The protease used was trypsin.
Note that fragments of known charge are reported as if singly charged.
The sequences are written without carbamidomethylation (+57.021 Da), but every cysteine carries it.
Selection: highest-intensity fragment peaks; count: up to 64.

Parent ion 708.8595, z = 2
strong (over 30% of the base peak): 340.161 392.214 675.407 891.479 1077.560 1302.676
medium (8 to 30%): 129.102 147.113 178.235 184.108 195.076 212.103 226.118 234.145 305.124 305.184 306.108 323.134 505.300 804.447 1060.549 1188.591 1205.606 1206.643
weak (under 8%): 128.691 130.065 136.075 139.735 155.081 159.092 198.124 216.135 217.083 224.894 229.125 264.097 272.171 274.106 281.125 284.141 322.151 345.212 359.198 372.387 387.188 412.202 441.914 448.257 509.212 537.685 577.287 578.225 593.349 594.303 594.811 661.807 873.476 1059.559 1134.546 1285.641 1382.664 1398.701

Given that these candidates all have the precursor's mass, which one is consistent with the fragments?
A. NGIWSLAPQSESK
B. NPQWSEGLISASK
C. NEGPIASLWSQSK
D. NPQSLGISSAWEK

Pick B, NPQWSEGLISASK.

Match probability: 0.99
Ions assigned:
129.10  y1-18
147.11  y1
159.09  immonium W
184.11  a2
195.08  b2-17
198.12  int. PQ-28
212.10  b2
216.14  y2-18
217.08  int. SE
226.12  int. PQ
234.15  y2
274.11  int. SEG
305.18  y3
322.15  b3-18
323.13  b3-17
340.16  b3
387.19  int. SEGL
392.21  y4
505.30  y5
509.21  b4-17
594.30  y11-18^2
675.41  y7
804.45  y8
873.48  y9-18
891.48  y9
1059.56  y10-18
1077.56  y10
1188.59  y11-17
1205.61  y11
1285.64  y12-17
1302.68  y12